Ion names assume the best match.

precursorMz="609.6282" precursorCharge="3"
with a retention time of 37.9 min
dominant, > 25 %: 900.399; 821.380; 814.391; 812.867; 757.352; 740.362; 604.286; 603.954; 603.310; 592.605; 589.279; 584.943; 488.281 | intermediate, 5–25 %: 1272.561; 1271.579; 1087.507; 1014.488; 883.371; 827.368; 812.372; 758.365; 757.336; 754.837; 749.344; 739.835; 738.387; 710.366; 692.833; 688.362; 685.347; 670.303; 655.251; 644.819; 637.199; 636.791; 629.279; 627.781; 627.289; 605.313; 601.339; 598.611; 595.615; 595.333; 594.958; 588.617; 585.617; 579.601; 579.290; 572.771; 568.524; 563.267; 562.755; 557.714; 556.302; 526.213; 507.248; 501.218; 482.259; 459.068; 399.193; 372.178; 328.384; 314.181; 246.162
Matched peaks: 488.281 is y4, 603.310 is y5 +D, 740.362 is y6 +H, 900.399 is y7 +C[Carbamidomethyl], 507.248 is y8 2+ +I, 1271.579 is y10 +EE, 692.833 is y11 2+ +L, 757.352 is y12 2+ +E, 821.380 is y13 2+ +Q, 314.181 is b2 +[Carbamidomethyl]-KQ, 556.302 is b4 +EL, 685.347 is b5 +E, 814.391 is b6 +E, 1087.507 is b8 +IC[Carbamidomethyl], 670.303 is b10 2+ +HD, 883.371 is y7-NH3, 562.755 is y9-H2O 2+, 627.289 is y10-H2O 2+, 627.781 is y10-NH3 2+, 812.372 is y13-H2O 2+, 812.867 is y13-NH3 2+, 399.193 is b6-NH3 2+, 604.286 is b9-NH3 2+, 603.954 is prec-NH3 3+, 372.178 is internal-ELE, 501.218 is internal-ELEE
Hits:
1. [Carbamidomethyl]-KQELEEIC[Carbamidomethyl]HDLEAR (about even)
2. K[Carbamidomethyl]QELEEIC[Carbamidomethyl]HDLEAR (about even)
The doubt is over which residue is modified.
From protein: Myosin-9 (MYH9, P35579) | Protein's organism: Homo sapiens

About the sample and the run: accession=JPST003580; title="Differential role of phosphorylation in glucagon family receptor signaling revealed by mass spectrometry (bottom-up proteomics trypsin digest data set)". Material from Homo sapiens was analysed. Recorded for this sample: strain: FreeStyle 293-F; material: cells; treatment: glucagon (1-29); dose: 1 µM; time: 10 min. Digest: trypsin.